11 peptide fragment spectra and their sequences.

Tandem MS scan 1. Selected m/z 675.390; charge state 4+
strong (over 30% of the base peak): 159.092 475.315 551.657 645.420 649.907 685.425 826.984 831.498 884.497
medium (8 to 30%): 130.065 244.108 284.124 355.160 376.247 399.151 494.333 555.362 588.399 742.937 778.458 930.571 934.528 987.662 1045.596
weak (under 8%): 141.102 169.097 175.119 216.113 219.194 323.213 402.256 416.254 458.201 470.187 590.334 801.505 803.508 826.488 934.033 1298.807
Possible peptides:
1) [+304.2054]-AVIGWVDPADAPVDK[+304.2054]PGLLR selected as M+1, 99%
Chemical formula: C110[13C]14H201N31[15N]2O33 | Theoretical neutral mass: 2696.5475 Da | Explained intensity: 92% | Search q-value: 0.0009 | Species: Phaeodactylum tricornutum
What each peak is: 141.10: internal PA-CO | 159.09: imm(W) | 169.10: internal PA | 175.12: y1 | 216.11: internal GW-CO | 244.11: internal GW | 284.12: internal DPA | 355.16: internal PADA | 376.25: b1 | 399.15: internal DPAD | 458.20: internal GWVD | 475.32: b2 | 494.33: y6++ | 551.66: y13+++ | 555.36: y5 | 588.40: b3 | 645.42: b4 | 649.91: y9++ | 685.43: y10++ | 742.94: y11++ | 778.46: y12++ | 803.51: a5 | 826.98: y13++ | 831.50: b5 | 884.50: y14++ | 930.57: b6 | 934.03: y15++ | 934.53: y15++ iso1 | 987.66: y6 | 1045.60: b7 | 1298.81: y9

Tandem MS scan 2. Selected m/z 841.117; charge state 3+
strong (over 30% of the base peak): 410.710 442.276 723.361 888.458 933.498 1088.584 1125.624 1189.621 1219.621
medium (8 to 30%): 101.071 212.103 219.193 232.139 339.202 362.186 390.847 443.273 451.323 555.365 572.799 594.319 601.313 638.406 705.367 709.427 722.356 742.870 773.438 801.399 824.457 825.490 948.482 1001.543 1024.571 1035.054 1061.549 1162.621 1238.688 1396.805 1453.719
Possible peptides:
1) [+304.2054]-SVCEPLQTGITSIDAM[+15.9949]IPIGR, 99%
Chemical formula: C101[13C]7H185N28[15N]O35S2 | Theoretical neutral mass: 2520.3235 Da | Explained intensity: 70% | Species: Phaeodactylum tricornutum
What each peak is: 101.07: imm(Q) | 232.14: y2 | 339.20: internal PLQ | 442.28: y4 | 555.37: y5 | 594.32: b3 | 723.36: b4 | 773.44: y7 | 824.46: y8-CH4SO | 888.46: y8 | 933.50: b6 | 1001.54: y9 | 1024.57: y10-CH4SO | 1061.55: b7 | 1088.58: y10 | 1125.62: y11-CH4SO | 1162.62: b8 | 1189.62: y11 | 1219.62: b9

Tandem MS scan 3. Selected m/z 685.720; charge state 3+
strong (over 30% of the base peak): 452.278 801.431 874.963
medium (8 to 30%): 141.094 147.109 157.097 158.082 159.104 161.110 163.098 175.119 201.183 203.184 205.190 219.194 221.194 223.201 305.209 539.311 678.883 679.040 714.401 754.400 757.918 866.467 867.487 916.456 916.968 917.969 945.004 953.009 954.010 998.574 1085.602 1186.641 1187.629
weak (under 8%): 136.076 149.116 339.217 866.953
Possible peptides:
1) [+304.2054]-FSSAGLTSGGYNK[+304.2054]R selected as M+2, 99%
Chemical formula: C76[13C]14H145N25[15N]2O27 | Theoretical neutral mass: 2052.1214 Da | Explained intensity: 35% | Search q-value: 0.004 | Species: Phaeodactylum tricornutum
What each peak is: 136.08: imm(Y) | 175.12: y1 | 452.28: b1 | 539.31: b2 | 678.88: y10++ | 679.04: precursor-H2O+++ | 714.40: y11++ | 754.40: b5 | 757.92: y12++ | 801.43: y13++ | 867.49: b6 | 998.57: y6 | 1085.60: y7 | 1186.64: y8

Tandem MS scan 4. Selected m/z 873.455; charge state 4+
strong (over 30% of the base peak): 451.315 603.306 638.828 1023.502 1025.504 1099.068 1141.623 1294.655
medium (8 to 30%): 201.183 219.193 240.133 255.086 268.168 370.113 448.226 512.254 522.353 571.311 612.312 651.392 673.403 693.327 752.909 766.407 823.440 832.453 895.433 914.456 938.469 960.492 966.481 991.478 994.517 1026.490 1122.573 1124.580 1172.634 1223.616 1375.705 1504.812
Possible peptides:
1) [+304.2054]-AFENEAGVTAPLGFYDPLGLVSDGDEAK[+304.2054], 98%
Chemical formula: C143[13C]14H240N36[15N]2O51 | Theoretical neutral mass: 3489.7765 Da | Explained intensity: 53% | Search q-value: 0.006 | Species: Phaeodactylum tricornutum
What each peak is: 451.32: y1 | 522.35: y2 | 651.39: y3 | 693.33: internal PLGFYD | 752.91: y12++ | 766.41: b4 | 823.44: y5 | 938.47: y6 | 966.48: b6 | 1023.50: b7 | 1025.50: y7 | 1099.07: y18++ | 1122.57: b8 | 1124.58: y8 | 1223.62: b9 | 1294.66: b10

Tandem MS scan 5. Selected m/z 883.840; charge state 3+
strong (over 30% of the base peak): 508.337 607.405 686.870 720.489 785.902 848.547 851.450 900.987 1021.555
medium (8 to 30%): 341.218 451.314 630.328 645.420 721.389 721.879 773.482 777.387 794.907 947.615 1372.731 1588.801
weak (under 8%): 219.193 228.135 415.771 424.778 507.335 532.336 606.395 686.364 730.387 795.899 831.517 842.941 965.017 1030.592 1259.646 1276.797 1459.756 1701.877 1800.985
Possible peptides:
1) [+304.2054]-NILQQEDNLSEIVQLVGK[+304.2054] selected as M+1, 99%
Chemical formula: C102[13C]14H198N30[15N]2O37 | Theoretical neutral mass: 2647.5006 Da | Explained intensity: 52% | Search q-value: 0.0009 | Species: Phaeodactylum tricornutum
What each peak is: 228.14: internal NL | 341.22: internal IVQ | 424.78: y5++ | 451.31: y1 | 508.34: y2 | 532.34: b2 | 607.41: y3 | 645.42: b3 | 720.49: y4 | 773.48: b4 | 831.52: y5-NH3 | 848.55: y5 | 947.62: y6 | 1030.59: b6 | 1259.65: b8 | 1372.73: b9 | 1459.76: b10 | 1588.80: b11 | 1701.88: b12

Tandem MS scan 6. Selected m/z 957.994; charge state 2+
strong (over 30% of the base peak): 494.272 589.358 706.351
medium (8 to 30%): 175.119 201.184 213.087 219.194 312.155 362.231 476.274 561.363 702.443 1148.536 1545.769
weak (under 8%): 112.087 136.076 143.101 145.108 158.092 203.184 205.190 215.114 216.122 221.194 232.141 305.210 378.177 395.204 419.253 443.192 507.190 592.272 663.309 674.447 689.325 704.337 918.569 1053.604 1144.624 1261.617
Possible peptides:
1) [+304.2054]-GGGILPFM[+15.9949]DPDVYGR selected as M+1, 90%
2) [+304.2054]-GGGILP[+15.9949]FMDPDVYGR selected as M+1, 5%
Chemical formula: C79[13C]7H132N21[15N]O25S | Theoretical neutral mass: 1912.9660 Da | Explained intensity: 83% | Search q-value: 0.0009 | Species: Phaeodactylum tricornutum
What each peak is for the leading candidate: 112.09: imm(R-NH3) | 136.08: imm(Y) | 158.09: y1-NH3 | 175.12: y1 | 213.09: internal DP | 215.11: y2-NH3 | 232.14: y2 | 305.21: intact tag | 312.16: internal PDV | 362.23: b1 | 378.18: y3-NH3 | 395.20: y3 | 419.25: b2 | 476.27: b3 | 494.27: y4 | 507.19: internal PFM[+15.9949]D | 561.36: a4 | 589.36: b4 | 592.27: y5-NH3 | 663.31: y11++ | 674.45: a5 | 689.33: y6-NH3 | 702.44: b5 | 706.35: y6 | 1144.62: b9-CH4SO | 1148.54: y10-CH4SO | 1261.62: y11-CH4SO

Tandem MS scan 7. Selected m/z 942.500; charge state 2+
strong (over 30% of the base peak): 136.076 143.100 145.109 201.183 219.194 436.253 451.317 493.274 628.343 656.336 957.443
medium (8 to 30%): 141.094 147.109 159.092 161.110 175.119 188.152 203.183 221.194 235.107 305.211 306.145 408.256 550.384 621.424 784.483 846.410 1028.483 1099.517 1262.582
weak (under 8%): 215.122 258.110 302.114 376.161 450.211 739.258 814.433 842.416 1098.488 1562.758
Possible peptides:
1) [+304.2054]-MGYWDAAYAVK[+304.2054] selected as M+1, 99%
Chemical formula: C74[13C]14H131N19[15N]2O22S | Theoretical neutral mass: 1881.9909 Da | Explained intensity: 54% | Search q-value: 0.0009 | Species: Phaeodactylum tricornutum
What each peak is: 136.08: imm(Y) | 159.09: imm(W) | 235.11: internal AY | 258.11: internal DAA | 302.11: internal WD | 305.21: intact tag | 306.15: internal AAY | 408.26: a1 | 436.25: b1 | 451.32: y1 | 493.27: b2 | 550.38: y2 | 621.42: y3 | 628.34: a3 | 656.34: b3 | 784.48: y4 | 842.42: b4 | 957.44: b5 | 1028.48: b6 | 1099.52: b7 | 1262.58: b8

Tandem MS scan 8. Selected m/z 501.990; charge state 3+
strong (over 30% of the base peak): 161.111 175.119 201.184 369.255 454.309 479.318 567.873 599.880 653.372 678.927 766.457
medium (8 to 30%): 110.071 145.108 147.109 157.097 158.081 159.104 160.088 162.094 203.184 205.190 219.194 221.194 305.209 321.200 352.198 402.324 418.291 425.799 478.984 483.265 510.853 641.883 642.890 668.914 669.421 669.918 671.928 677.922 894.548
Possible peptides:
1) [+304.2054]-K[+304.2054]LGINPPR selected as M+1, 99%
Chemical formula: C54[13C]14H119N19[15N]2O16 | Theoretical neutral mass: 1501.9554 Da | Explained intensity: 35% | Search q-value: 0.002 | Species: Phaeodactylum tricornutum
What each peak is: 175.12: y1 | 305.21: intact tag | 352.20: y3-NH3 | 369.26: b1++ | 425.80: b2++ | 454.31: b3++ | 483.27: y4 | 510.85: b4++ | 567.87: b5++ | 653.37: y6 | 766.46: y7

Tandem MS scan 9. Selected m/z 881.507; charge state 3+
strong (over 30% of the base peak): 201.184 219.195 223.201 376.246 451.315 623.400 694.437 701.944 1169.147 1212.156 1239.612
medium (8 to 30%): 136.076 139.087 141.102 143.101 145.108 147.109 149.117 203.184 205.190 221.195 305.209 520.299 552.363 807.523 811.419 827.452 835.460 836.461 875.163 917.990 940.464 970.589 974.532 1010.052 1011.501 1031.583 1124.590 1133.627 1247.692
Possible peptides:
1) [+304.2054]-AGSYQEAIDK[+304.2054]YLAATK[+304.2054] selected as M+1, 99%
Chemical formula: C98[13C]21H193N28[15N]3O35 | Theoretical neutral mass: 2640.4891 Da | Explained intensity: 54% | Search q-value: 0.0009 | Species: Phaeodactylum tricornutum
What each peak is: 136.08: imm(Y) | 305.21: intact tag | 376.25: b1 | 451.32: y1 | 520.30: b3 | 552.36: y2 | 623.40: y3 | 694.44: y4 | 701.94: y7++ | 807.52: y5 | 811.42: b5 | 827.45: b10-H2O++ | 836.46: b10++ | 875.16: precursor-H2O+++ | 917.99: b11++ | 940.46: b6 | 970.59: y6 | 974.53: b12++ | 1010.05: b13++ | 1011.50: b7 | 1124.59: b8 | 1133.63: y15++ | 1239.61: b9

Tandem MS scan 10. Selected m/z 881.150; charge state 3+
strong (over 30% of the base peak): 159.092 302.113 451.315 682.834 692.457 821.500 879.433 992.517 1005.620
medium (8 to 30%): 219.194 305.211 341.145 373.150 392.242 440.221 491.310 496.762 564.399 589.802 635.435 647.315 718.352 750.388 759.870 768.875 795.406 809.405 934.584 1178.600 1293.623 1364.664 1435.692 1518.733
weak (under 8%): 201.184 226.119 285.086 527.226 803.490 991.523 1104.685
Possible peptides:
1) [+304.2054]-SVGSDEIWDAATVALEGALK[+304.2054] selected as M+1, 99%
Chemical formula: C103[13C]14H190N28[15N]2O38 | Theoretical neutral mass: 2639.4268 Da | Explained intensity: 71% | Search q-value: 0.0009 | Species: Phaeodactylum tricornutum
What each peak is: 159.09: imm(W) | 302.11: internal WD | 305.21: intact tag | 373.15: internal WDA | 392.24: b1 | 451.32: y1 | 491.31: b2 | 564.40: y2 | 635.44: y3 | 692.46: y4 | 750.39: b5 | 803.49: y5-H2O | 821.50: y5 | 879.43: b6 | 934.58: y6 | 992.52: b7 | 1005.62: y7 | 1104.69: y8 | 1178.60: b8 | 1293.62: b9 | 1364.66: b10 | 1435.69: b11 | 1518.73: b12-H2O

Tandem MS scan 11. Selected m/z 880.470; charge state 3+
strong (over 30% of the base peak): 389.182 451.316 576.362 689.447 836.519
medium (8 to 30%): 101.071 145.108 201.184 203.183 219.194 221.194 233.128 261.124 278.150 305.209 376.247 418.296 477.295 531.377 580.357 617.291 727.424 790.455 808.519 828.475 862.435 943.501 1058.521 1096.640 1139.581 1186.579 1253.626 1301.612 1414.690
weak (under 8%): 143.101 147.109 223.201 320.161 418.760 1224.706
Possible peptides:
1) [+304.2054]-ATVLFPYQLDQDDTFEK[+304.2054] selected as M+1, 99%
Chemical formula: C107[13C]14H184N26[15N]2O37 | Theoretical neutral mass: 2637.3788 Da | Explained intensity: 71% | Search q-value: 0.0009 | Species: Phaeodactylum tricornutum
What each peak is: 101.07: imm(Q) | 233.13: internal PY-CO | 261.12: internal PY | 305.21: intact tag | 376.25: b1 | 389.18: internal PYQ | 451.32: y1 | 477.30: b2 | 576.36: b3 | 580.36: y2 | 617.29: internal PYQLD | 689.45: b4 | 727.42: y3 | 808.52: a5 | 828.48: y4 | 836.52: b5 | 943.50: y5 | 1058.52: y6 | 1096.64: b7 | 1186.58: y7 | 1301.61: y8 | 1414.69: y9

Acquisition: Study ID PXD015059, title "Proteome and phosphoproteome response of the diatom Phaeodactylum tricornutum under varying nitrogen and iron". The sample originates from Phaeodactylum tricornutum. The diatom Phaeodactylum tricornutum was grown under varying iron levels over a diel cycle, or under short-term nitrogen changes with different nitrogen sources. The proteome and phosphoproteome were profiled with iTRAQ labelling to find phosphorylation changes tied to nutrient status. Digestion protease: trypsin. Mass spectrometer: LTQ Orbitrap Velos.